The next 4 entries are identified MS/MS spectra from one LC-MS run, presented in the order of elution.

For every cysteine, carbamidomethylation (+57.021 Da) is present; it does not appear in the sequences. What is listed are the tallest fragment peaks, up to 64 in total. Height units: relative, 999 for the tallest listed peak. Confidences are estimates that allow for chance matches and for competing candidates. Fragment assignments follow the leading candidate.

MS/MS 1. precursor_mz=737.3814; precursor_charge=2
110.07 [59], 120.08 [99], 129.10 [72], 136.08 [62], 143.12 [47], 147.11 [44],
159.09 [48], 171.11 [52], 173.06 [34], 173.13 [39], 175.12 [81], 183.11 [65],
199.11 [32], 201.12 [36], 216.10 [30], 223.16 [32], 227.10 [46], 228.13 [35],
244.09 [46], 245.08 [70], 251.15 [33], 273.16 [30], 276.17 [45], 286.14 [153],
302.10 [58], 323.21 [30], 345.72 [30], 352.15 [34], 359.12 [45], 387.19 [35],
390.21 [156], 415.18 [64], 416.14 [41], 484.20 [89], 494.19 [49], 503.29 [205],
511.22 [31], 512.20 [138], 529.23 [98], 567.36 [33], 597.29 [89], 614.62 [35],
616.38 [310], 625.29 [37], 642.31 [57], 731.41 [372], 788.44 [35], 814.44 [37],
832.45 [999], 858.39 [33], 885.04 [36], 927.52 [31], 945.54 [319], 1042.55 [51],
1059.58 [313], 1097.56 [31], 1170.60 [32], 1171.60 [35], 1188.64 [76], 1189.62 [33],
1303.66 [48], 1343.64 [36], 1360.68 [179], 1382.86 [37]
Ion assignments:
175.12  y1 +R
276.17  y2 +T
390.21  y3 +N
503.29  y4 +I
616.38  y5 +I
731.41  y6 +D
832.45  y7 +T
945.54  y8 +L
1059.58  y9 +N
1303.66  y11 +DE
1360.68  y12 +G
171.11  b2 +IG
286.14  b3 +D
415.18  b4 +E
529.23  b5 +N
642.31  b6 +L
858.39  b8 +TD
814.44  y7-H2O
1042.55  y9-NH3
1171.60  y10-NH3
1343.64  y12-NH3
511.22  b5-H2O
512.20  b5-NH3
625.29  b6-NH3
143.12  a2
387.19  a4
173.06  internal-GD
216.10  internal-NT
228.13  internal-NL
244.09  internal-EN
245.08  internal-DE
302.10  internal-GDE
359.12  internal-DEN
416.14  internal-GDEN
Putative IDs:
  IGDENLTDIINTR (prob. 99%)
Calculated mass: 1472.7471 Da | Bonds covered: 12 of 12 | Stretches of unproven order: none

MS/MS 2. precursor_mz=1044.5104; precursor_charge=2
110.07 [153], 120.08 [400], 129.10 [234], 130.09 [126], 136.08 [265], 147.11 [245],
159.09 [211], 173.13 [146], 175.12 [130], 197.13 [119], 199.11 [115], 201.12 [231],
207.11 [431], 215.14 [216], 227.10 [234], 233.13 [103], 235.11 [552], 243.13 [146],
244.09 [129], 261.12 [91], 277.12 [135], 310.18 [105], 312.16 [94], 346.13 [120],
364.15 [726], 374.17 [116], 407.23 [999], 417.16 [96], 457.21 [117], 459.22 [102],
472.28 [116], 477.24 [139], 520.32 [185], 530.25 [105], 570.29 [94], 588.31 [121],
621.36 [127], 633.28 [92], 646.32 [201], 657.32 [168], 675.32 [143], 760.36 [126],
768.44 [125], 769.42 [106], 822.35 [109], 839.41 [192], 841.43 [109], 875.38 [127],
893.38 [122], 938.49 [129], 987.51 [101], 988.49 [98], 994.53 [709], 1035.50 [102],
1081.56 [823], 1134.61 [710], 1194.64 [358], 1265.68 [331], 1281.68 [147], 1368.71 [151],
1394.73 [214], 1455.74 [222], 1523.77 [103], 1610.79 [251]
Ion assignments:
147.11  y1 +K
839.41  y7
938.49  y8 +V
1134.61  y10 +PV
1281.68  y11 +F
1368.71  y12 +S
1455.74  y13 +S
243.13  b2 +LE
633.28  b5 +QDF
129.10  y1-H2O
130.09  y1-NH3
215.14  a2
1035.50  parent-H2O(2+)
477.24  internal-DITF
120.08  imm F
Putative IDs:
  LEQDFSSFPVVTDDITFK (prob. 90%)
Calculated mass: 2087.0099 Da | Bonds covered: 8 of 17 | Stretches of unproven order: L1-E2, Q3-F5, P9-V10, T12-F17

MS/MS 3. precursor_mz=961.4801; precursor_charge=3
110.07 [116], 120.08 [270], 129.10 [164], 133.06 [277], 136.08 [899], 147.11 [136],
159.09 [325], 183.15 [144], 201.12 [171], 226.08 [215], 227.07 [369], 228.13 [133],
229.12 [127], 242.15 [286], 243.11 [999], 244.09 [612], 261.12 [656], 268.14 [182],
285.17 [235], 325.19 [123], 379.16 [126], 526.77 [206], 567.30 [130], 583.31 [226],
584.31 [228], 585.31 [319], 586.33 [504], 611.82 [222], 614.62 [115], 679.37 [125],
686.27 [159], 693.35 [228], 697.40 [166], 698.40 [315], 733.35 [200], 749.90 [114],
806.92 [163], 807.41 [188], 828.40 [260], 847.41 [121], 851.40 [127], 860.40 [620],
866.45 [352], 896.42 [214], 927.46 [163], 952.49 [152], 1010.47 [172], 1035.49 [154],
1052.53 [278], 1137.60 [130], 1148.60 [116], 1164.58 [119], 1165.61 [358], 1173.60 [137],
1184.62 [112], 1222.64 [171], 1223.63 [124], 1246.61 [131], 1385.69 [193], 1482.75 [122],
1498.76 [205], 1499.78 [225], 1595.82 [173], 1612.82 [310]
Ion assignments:
147.11  y1 +K
285.17  b2 +QR
567.30  b5 +PGQ
866.45  b8 +GLE
1052.53  b9 +W
526.77  b9(2+)
1165.61  b10 +I
583.31  b10(2+)
1222.64  b11 +G
611.82  b11(2+)
1385.69  b12 +Y
693.35  b12(2+)
1498.76  b13 +I
749.90  b13(2+)
1612.82  b14 +N
806.92  b14(2+)
129.10  y1-H2O
927.46  y7-H2O
268.14  b2-NH3
1035.49  b9-NH3
1148.60  b10-NH3
1595.82  b14-NH3
243.11  internal-GQG
325.19  internal-INP
136.08  imm Y
159.09  imm W
807.41  b14(2+)+i
Putative IDs:
  QRPGQGLEWIGYINPGNGYTKYNEK (prob. 90%)
Calculated mass: 2881.4147 Da | Bonds covered: 10 of 24 | Stretches of unproven order: Q1-R2, P3-Q5, G6-E8, P15-E24

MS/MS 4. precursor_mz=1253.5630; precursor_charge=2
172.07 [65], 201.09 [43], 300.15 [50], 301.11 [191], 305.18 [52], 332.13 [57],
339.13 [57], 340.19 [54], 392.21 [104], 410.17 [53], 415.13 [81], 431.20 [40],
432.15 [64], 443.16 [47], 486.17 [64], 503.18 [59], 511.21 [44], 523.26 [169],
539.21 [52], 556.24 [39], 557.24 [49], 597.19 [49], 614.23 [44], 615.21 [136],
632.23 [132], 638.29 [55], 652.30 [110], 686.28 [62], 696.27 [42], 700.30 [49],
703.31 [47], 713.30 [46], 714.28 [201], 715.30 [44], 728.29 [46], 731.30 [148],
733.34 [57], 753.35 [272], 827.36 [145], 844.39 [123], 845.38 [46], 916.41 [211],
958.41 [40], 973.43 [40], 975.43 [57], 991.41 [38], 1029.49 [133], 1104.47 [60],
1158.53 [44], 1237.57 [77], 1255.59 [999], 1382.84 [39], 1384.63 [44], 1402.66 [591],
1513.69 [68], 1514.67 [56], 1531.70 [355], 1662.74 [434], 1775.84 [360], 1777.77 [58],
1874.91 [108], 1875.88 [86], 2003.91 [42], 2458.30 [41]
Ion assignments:
305.18  y3 +GTK
392.21  y4 +S
523.26  y5 +M
652.30  y6 +E
753.35  y7 +T
916.41  y8 +Y
1029.49  y9 +L
1158.53  y10 +E
1255.59  y11 +P
1402.66  y12 +F
1531.70  y13 +E
1662.74  y14 +M
1775.84  y15 +L
1874.91  y16 +V
172.07  b2 +GN
301.11  b3 +E
432.15  b4 +M
632.23  b6 +AE
731.30  b7 +V
844.39  b8 +L
975.43  b9 +M
1104.47  b10 +E
1237.57  y11-H2O
1513.69  y13-H2O
1514.67  y13-NH3
415.13  b4-NH3
486.17  b5-NH3
614.23  b6-H2O
615.21  b6-NH3
714.28  b7-NH3
827.36  b8-NH3
958.41  b9-NH3
703.31  a7
201.09  internal-AE
300.15  internal-AEV
332.13  internal-EMA
340.19  internal-PEL
431.20  internal-MAEV
733.34  internal-PELYTE
Putative IDs:
  GNEMAEVLMEFPELYTEMSGTK (prob. 99%)
Calculated mass: 2505.1114 Da | Bonds covered: 17 of 21 | Stretches of unproven order: G1-N2, A5-E6, G20-K22

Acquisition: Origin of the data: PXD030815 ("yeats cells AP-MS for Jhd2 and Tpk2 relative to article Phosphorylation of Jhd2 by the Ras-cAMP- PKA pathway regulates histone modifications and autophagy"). Organism of origin: Saccharomyces cerevisiae. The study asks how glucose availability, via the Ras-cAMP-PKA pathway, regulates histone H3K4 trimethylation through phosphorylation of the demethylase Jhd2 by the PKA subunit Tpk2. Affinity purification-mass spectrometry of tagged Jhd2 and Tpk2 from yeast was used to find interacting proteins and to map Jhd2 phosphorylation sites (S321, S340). Sample conditions: material: affinity-purified protein complexes from cell lysate; medium: YPD rich medium; time: grown to OD600 1.0; extract: anti-FLAG or IgG bead affinity purification, on-bead trypsin digest. Digest: trypsin. Acquired on Q Exactive HF with HCD.